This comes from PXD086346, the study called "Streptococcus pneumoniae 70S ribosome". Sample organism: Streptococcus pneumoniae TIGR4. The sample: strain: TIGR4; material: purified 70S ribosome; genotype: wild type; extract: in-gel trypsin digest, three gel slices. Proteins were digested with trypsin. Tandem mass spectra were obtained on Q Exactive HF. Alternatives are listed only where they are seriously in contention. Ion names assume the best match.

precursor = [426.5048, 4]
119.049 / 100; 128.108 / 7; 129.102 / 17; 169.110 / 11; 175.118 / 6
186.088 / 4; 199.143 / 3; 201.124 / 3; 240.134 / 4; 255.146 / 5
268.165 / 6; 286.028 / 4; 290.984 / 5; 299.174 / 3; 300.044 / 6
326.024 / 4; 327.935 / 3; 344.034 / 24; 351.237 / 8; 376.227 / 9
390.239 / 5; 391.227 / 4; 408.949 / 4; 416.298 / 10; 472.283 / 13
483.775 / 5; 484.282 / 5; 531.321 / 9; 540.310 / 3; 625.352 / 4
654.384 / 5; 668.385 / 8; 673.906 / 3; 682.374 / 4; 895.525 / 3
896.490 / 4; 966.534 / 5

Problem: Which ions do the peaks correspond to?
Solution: {"y1 +R": 175.12, "y3 +KI": 416.30, "y4 +D": 531.32, "y5 +H": 668.39, "y7 +NL": 895.53, "y7 3+": 299.17, "y8 +A": 966.53, "y8 2+": 483.78, "y9 2+ +I": 540.31, "y12 2+ +PAV": 673.91, "a2": 201.12}

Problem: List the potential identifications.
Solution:
  VEKPAVIANLHDKIR, probability 99%

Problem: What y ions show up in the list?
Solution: y1, y3, y4, y5, y7, y8, y9 and y12.

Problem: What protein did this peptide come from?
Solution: Oligopeptide transport ATP-binding protein AmiE (amiE, P0A2U8), residues 331 to 345.

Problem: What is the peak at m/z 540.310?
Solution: m/z 540.310 is identified as y9 2+, representing the last 9 residues (IANLHDKIR), charge 2+.